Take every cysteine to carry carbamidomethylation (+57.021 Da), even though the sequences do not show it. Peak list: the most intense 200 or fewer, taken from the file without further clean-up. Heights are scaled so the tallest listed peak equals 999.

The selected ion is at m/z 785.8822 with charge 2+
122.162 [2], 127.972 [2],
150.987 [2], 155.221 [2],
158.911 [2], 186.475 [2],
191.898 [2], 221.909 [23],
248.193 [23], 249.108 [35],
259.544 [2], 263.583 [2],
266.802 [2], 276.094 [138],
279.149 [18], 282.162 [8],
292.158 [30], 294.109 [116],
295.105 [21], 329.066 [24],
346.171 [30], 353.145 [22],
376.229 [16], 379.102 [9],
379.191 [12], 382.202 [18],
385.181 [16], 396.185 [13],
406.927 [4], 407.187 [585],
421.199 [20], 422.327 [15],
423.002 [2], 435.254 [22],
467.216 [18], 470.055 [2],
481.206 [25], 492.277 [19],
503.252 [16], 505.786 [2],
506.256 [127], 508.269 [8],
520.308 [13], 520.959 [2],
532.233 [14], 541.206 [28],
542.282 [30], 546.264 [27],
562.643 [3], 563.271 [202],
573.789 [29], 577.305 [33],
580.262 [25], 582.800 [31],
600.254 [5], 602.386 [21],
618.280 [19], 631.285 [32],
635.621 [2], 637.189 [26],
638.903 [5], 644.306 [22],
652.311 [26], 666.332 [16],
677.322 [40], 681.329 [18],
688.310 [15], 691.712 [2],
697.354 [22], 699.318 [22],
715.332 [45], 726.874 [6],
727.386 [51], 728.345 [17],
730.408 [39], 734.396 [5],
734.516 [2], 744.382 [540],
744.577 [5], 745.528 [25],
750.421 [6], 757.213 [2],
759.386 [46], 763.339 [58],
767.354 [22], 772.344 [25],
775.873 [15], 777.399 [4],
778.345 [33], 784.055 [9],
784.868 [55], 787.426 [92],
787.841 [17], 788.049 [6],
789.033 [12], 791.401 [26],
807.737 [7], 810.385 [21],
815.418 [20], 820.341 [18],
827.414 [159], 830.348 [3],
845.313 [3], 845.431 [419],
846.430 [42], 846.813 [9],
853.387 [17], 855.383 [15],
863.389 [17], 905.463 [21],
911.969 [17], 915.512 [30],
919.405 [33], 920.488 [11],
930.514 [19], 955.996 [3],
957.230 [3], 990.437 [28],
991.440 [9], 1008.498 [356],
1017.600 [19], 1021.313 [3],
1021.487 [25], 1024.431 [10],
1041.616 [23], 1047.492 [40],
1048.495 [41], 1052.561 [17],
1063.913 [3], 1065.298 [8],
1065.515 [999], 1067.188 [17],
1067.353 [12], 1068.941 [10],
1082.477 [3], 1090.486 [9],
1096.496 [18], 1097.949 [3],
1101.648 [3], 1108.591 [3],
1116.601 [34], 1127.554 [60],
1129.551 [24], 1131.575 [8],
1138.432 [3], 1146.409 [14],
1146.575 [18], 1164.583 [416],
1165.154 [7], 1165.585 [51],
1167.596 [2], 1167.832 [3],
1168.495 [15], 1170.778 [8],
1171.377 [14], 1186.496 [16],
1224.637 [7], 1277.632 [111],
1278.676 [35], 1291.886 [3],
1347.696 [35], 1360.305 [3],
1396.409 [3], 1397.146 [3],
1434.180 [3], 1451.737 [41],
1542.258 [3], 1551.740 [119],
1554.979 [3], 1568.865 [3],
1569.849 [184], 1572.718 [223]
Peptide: [Carbamyl]-SYIVGYTPSQADVK
Confidence: 40%
Measured neutral mass: 1569.750 Da
Explained peaks: 744.38 y7, 845.43 y8, 1008.50 y9, 1065.52 y10, 1164.58 y11, 582.80 y11++, 294.11 b2, 407.19 b3, 506.26 b4, 563.27 b5, 542.28 y5-H2O, 827.41 y8-H2O, 1047.49 y10-H2O, 1048.50 y10-NH3, 1146.58 y11-H2O, 573.79 y11-H2O++, 276.09 b2-H2O, 379.19 a3, 846.43 y8 isotope, 1165.59 y11 isotope

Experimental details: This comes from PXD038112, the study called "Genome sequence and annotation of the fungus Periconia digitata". Sample from Periconia digitata. Protease for the digest: trypsin. Data acquired on timsTOF Pro.